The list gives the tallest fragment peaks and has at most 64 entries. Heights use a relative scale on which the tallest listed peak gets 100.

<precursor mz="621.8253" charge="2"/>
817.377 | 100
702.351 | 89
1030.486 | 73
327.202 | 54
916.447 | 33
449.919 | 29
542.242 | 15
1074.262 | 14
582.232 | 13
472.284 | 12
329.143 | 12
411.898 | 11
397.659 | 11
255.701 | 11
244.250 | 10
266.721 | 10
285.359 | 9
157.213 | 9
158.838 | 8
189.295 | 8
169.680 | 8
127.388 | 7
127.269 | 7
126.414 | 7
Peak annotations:
- b3, 327.202
- NVD internal, 329.143
- y6, 702.351
- y7, 817.377
- y8, 916.447
- y9, 1030.486
Match: VLNVDGQVENR
P(correct): 0.90
Other candidates: none in contention
Matched intensity: 64% | Residues the ladder does not order: V1-L2, G6-R11

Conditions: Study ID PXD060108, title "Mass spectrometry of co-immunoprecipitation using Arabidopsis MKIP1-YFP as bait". Material from Arabidopsis thaliana was analysed. Soluble leaf proteins immunoprecipitated with anti-YFP µMACS beads; TCA precipitation, microwave trypsin digestion, optional Phoenix cleanup; nanoAcquity C18 90-min gradient, Q Exactive DDA top12 HCD; MaxQuant. Sample conditions: strain: Col-0; extract: anti-YFP co-immunoprecipitate. Proteins were subjected to digestion with trypsin. Instrument | Q Exactive. Processing: isotope clusters collapsed and converted to charge 1; other peaks left as measured.